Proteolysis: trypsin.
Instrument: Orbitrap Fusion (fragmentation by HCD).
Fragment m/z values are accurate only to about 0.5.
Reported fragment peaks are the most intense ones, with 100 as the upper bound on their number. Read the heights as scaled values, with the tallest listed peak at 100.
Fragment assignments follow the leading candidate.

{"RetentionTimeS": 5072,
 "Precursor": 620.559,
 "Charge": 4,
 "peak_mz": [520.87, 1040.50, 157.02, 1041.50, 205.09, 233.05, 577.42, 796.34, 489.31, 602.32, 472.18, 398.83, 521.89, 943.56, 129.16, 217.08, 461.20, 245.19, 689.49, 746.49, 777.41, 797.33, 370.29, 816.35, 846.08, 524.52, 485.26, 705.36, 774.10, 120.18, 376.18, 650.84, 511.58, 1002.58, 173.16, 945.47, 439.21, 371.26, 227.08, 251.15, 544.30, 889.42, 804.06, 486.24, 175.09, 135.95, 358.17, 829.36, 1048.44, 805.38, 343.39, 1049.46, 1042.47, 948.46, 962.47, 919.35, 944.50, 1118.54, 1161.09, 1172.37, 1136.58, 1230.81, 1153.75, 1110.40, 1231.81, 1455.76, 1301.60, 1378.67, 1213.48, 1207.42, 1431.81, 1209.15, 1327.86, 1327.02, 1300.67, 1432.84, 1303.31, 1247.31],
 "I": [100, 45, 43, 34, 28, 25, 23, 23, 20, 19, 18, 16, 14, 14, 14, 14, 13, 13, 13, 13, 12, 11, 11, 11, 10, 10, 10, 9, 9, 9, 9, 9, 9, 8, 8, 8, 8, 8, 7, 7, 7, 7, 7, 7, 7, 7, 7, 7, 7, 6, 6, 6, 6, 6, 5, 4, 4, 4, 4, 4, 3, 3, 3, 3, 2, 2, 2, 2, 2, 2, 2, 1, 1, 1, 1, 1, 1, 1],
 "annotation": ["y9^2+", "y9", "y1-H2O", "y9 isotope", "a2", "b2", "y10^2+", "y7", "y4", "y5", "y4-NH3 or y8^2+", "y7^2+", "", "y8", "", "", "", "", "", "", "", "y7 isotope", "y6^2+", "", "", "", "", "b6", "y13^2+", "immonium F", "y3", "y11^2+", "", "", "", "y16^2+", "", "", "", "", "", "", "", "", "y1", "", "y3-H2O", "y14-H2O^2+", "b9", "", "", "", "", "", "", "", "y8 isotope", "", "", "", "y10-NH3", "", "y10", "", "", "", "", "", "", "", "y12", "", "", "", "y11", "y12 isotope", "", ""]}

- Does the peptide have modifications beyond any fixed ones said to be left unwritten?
  No, nothing to report.

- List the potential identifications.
  1. TMTQKDVEDMFLPFGHIINSR [99%]